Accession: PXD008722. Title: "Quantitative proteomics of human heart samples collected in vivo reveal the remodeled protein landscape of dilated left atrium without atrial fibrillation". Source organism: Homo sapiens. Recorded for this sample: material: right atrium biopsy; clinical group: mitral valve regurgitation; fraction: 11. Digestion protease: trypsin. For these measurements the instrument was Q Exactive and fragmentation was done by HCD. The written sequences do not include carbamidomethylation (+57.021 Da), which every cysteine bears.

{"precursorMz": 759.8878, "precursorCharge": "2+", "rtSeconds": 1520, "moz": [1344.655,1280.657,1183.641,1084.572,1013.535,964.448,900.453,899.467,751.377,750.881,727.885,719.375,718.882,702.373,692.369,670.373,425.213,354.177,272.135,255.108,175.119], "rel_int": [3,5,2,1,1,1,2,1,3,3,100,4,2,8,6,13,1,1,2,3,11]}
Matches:
#1 DRVALSNM(ox)NVIDR 90%
Mods: oxidation on M8 | Chemical formula: C61H107N21O22S | Intensity explained: 92% | Backbone bonds with an ion: 4 of 12 | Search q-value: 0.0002
Ions assigned: 175.119 (y1); 255.108 (b2-NH3); 272.135 (b2); 354.177 (b3-NH3); 425.213 (b4-NH3); 670.373 (y12-CH4SO²⁺); 702.373 (y12²⁺); 727.885 (prec-CH4SO²⁺); 750.881 (prec-H2O²⁺); 751.377 (prec-NH3²⁺); 900.453 (y8-CH4SO); 964.448 (y8); 1013.535 (y9-CH4SO); 1084.572 (y10-CH4SO); 1183.641 (y11-CH4SO); 1280.657 (b12-CH4SO); 1344.655 (b12)